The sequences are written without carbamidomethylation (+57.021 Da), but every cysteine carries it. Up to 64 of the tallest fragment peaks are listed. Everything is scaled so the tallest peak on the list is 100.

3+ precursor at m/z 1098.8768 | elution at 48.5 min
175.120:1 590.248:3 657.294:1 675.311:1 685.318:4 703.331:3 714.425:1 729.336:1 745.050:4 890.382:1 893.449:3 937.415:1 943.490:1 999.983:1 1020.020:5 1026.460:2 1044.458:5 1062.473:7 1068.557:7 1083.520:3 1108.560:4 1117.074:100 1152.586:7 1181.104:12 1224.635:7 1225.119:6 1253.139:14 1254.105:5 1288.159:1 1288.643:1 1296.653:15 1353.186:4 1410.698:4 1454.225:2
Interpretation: TASGASDLSGSGAPPPGVGAQAAAAAEEEEREVVR, 0.90
Formula: C135H220N42O54; Share of listed intensity explained: 87%; Bond coverage: 13 of 34; Protein match: TBC1 domain family member 25 (TBC1D25, Q3MII6); Position in protein: 3-37; Taxon: Homo sapiens; Observed mass: 3293.609 Da; Order taken from the database: T1-A5, P16-V18, G19-V34
Peak annotations: 175.120: y1; 590.248: b7; 685.318: b8-H2O; 703.331: b8; 893.449: y17^2; 1020.020: y20^2; 1044.458: b13-H2O; 1062.473: b13; 1068.557: y21^2; 1108.560: y22-NH3^2; 1117.074: y22^2; 1152.586: y23^2; 1181.104: y24^2; 1224.635: y25^2; 1253.139: y26^2; 1296.653: y27^2; 1353.186: y28^2; 1410.698: y29^2; 1454.225: y30^2

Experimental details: Sample from Homo sapiens. Fragmentation method: HCD.